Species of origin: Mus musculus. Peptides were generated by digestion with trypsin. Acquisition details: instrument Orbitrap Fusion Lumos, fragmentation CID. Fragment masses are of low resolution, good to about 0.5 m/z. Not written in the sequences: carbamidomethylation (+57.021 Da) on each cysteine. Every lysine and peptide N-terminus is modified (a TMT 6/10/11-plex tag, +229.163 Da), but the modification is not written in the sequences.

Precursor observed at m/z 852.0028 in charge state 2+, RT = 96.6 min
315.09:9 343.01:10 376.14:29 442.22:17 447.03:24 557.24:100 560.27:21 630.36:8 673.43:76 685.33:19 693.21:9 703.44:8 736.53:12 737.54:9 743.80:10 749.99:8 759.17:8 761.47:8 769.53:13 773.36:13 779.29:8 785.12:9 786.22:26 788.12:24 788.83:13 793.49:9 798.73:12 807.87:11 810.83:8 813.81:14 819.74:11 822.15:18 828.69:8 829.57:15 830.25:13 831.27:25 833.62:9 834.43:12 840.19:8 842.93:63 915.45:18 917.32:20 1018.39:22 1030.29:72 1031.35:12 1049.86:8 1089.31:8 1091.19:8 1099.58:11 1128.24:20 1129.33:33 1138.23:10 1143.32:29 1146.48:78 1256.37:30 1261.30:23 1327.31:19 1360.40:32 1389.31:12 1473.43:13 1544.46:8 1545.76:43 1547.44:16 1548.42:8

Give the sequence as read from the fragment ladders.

Neutral precursor mass: 1701.991 Da, from m/z 852.0028 at charge 2+.

The y series is read from the C-terminus and starts from water plus a proton (19.018):
y1 376.14: +357.12 = K(+229.16)
y2 447.03: +70.89 = A
y3 560.27: +113.24 = L/I
y4 673.43: +113.16 = L/I
y5 788.12: +114.69 = D
y6 917.32: +129.20 = E
y7 1018.39: +101.07 = T
y8 1146.48: +128.09 = Q
y9 1261.30: +114.82 = D
y10 1360.40: +99.10 = V
Intact peptide (MH+) less the final y ion: 342.60 = L/I with the terminal +229.16

From the N-terminus, the b series, with one proton (1.007) as its origin:
b1 343.01: +342.00 = L/I with the terminal +229.16
b2 442.22: +99.21 = V
b3 557.24: +115.02 = D
b4 685.33: +128.09 = Q
b5 786.22: +100.89 = T
b6 915.45: +129.23 = E
b7 1030.29: +114.84 = D
b8 1143.32: +113.03 = L/I
b9 1256.37: +113.05 = L/I
Whole peptide (MH+, less water) minus the last b ion: 428.62 = a mass that would fit A + K(+229.16)

The peptide LVDQTEDILAK is the match, with a theoretical mass of 1701.992 Da. The masses do not tell L from I, so that choice is not read from the ladders.

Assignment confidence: almost certain
Peak labels:
315.09 a1
343.01 b1
376.14 y1
442.22 b2
447.03 y2
557.24 b3
560.27 y3
673.43 y4
685.33 b4
786.22 b5
788.12 y5
842.93 precursor-H2O++
915.45 b6
917.32 y6
1018.39 y7
1030.29 b7
1031.35 b7 M+1
1129.33 y8-NH3
1143.32 b8
1146.48 y8
1256.37 b9
1261.30 y9
1360.40 y10